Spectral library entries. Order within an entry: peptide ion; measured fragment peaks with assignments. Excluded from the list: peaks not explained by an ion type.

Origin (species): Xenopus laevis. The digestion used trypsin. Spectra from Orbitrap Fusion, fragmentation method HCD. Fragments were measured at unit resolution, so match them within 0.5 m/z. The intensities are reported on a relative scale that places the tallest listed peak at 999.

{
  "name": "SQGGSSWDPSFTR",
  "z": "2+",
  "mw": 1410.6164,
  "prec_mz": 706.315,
  "mz": [175.20,199.11,216.07,258.13,273.14,276.20,313.11,330.03,423.25,486.23,607.25,608.25,722.26,723.33,908.25,995.38,996.39,1082.50,1083.52,1139.47,1140.47,1178.54,1179.48,1196.48,1197.41],
  "intensity": [99,100,300,60,89,64,44,35,51,48,999,377,140,67,130,140,109,96,38,85,61,54,85,529,295],
  "ann": ["y1","b2-NH3","b2","y2-H2O","b3","y2","b4-NH3","b4","y3","b6-H2O","y5","y5 M+1","y6","y6 M+1","y7","y8","y8 M+1","y9","y9 M+1","y10","y10 M+1","y11-H2O","y11-NH3","y11","y11 M+1"]
}
Match confidence: 0.99

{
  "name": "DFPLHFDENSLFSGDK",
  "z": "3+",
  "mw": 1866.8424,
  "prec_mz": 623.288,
  "mz": [129.08,147.12,235.08,262.07,306.10,319.09,342.09,379.65,406.23,501.28,553.18,554.18,666.25,698.31,803.37,867.37,1001.34,1111.50,1112.64,1202.54,1258.49,1259.57],
  "intensity": [213,229,999,96,63,81,62,55,195,148,288,125,177,225,102,50,40,62,46,78,127,82],
  "ann": ["y1-H2O","y1","a2","y2","b5 2+","y3","b3-H2O","b6 2+","y4","b8 2+","y5","y5 M+1","y6","y12 2+","y14 2+","y8","b8","y10","y10 M+1","b10","y11","y11 M+1"]
}
Match confidence: 0.99

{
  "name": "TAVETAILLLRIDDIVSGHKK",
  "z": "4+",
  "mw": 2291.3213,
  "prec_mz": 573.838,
  "mz": [129.04,145.08,173.05,201.09,272.09,328.11,383.14,401.24,412.14,469.31,536.26,555.34,556.29,557.35,655.26,674.62,690.75,731.09,747.62,804.15,896.08,946.86,1001.97,1011.36],
  "intensity": [143,999,675,419,78,67,85,87,60,62,97,101,351,141,153,115,117,108,679,875,329,541,58,139],
  "ann": ["y1-H2O","a2","b2","b4 2+","b3","y6 2+","b4-H2O","b4","y3","y4","y14 3+","b6-H2O","y5","y5 M+1","y6","y18 3+","y12 2+","y20 3+","y13 2+","y14 2+","y16 2+","y17 2+","y18-H2O 2+","y18 2+"]
}
Match confidence: 0.99

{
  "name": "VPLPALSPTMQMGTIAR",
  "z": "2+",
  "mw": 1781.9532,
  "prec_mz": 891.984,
  "mz": [169.03,175.25,197.11,229.03,246.21,282.14,310.29,379.25,478.21,517.26,553.35,563.38,574.38,648.30,737.53,776.45,1105.50,1106.40,1192.51,1193.56,1305.65,1376.71,1377.71,1473.73,1474.67,1586.87,1587.89],
  "intensity": [502,94,537,116,102,206,185,115,150,101,96,119,154,85,871,86,999,514,830,417,295,149,105,751,657,206,108],
  "ann": ["a2","y1","b2","y2-NH3","y2","a3","b3","a4","b5","y5","y10 2+","a6","b6-NH3","y6","y14 2+","y7","y10","y10 M+1","y11","y11 M+1","y12","y13","y13 M+1","y14","y14 M+1","y15","y15 M+1"]
}
Match confidence: 0.99